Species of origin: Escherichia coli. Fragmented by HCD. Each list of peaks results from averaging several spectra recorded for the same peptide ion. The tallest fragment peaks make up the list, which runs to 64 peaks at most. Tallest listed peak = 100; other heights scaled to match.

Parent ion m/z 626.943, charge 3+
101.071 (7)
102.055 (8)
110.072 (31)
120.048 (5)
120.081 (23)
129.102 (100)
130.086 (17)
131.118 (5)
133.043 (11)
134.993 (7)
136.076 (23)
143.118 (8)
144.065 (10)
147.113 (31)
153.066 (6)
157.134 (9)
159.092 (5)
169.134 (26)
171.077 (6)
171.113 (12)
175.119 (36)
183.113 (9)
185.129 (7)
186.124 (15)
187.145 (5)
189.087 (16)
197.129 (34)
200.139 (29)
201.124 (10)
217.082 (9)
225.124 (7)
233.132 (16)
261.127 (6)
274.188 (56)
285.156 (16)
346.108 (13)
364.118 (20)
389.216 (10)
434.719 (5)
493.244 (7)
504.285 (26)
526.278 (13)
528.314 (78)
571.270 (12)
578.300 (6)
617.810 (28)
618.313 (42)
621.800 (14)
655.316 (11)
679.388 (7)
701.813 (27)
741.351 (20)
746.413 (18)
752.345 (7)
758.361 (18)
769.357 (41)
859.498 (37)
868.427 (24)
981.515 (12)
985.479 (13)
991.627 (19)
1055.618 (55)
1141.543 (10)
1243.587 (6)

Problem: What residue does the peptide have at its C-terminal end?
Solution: That is arginine (R).

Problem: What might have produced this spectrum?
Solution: DTM(ox)LC(cam)TC(cam)LVNEHDVR
Estimated confidence: 0.99

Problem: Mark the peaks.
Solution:
102.055: Imm-E
110.072: Imm-H
133.043: Imm-C(cam)
175.119: y1
189.087: a2
217.082: b2
274.188: y2
346.108: b3-18
364.118: b3
389.216: y3
434.719: y7^2
526.278: y4
571.270: y9^2
621.800: y10^2
655.316: y5
701.813: y11^2
758.361: y12^2
769.357: y6
868.427: y7
981.515: y8
1141.543: y9